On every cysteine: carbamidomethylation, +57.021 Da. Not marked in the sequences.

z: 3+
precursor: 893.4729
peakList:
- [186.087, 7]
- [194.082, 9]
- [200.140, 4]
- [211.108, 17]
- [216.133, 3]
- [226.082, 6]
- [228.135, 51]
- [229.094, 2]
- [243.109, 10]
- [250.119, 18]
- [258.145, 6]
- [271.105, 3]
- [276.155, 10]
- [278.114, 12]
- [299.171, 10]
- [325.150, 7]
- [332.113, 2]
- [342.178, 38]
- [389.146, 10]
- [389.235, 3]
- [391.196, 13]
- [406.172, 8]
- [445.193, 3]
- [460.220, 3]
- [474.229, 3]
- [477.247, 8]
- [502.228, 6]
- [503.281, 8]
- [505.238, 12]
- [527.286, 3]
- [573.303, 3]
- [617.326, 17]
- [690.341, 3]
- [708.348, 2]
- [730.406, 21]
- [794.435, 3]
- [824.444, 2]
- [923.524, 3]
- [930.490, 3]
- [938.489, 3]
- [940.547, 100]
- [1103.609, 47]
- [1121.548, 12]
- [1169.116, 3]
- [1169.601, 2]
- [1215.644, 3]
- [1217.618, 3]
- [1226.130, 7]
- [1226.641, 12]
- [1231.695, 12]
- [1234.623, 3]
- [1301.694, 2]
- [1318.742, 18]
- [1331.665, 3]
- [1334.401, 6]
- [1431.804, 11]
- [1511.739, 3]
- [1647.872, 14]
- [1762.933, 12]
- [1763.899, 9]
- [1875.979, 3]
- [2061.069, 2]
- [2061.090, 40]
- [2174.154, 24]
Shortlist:
- VQNYLGQLDSELSKYPILNNIEK	very high, 99%
Mods: none
Calculated mass: 2677.3963 Da
Precursor error: +0.2 ppm
Bonds covered: 17 of 22
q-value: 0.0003
Fragment ions: 186.087 is internal-GQ; 200.140 is a2; 211.108 is b2-NH3; 216.133 is internal-SK; 228.135 is b2; 229.094 is internal-NN; 243.109 is internal-QN; 250.119 is internal-NY-CO; 258.145 is y2-H2O; 276.155 is y2; 278.114 is internal-NY; 299.171 is internal-LGQ; 325.150 is b3-NH3; 342.178 is b3; 389.235 is y3; 391.196 is internal-NYL; 406.172 is internal-QNY; 445.193 is internal-LDSE; 477.247 is a4; 503.281 is y4; 505.238 is b4; 617.326 is y5; 730.406 is y6; 824.444 is y14^2; 923.524 is y8-NH3; 938.489 is y16^2; 940.547 is y8; 1103.609 is y9; 1169.116 is y20^2; 1217.618 is y21-NH3^2; 1226.130 is y21^2; 1226.641 is y21^2 iso1; 1231.695 is y10; 1301.694 is y11-NH3; 1318.742 is y11; 1431.804 is y12; 1647.872 is y14; 1762.933 is y15; 1875.979 is y16; 2061.090 is y18; 2174.154 is y19

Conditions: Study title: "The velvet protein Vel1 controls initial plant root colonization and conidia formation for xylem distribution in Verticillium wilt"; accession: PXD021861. Derived from Verticillium dahliae JR2. Sample details: strain: JR2; material: mycelium; medium: potato dextrose medium; time: 72 h growth; extract: GFP-Trap affinity pull-down. Proteolytic enzyme: trypsin. The instrument was Q Exactive HF. Processing: isotope clusters collapsed and converted to charge 1; other peaks left as measured.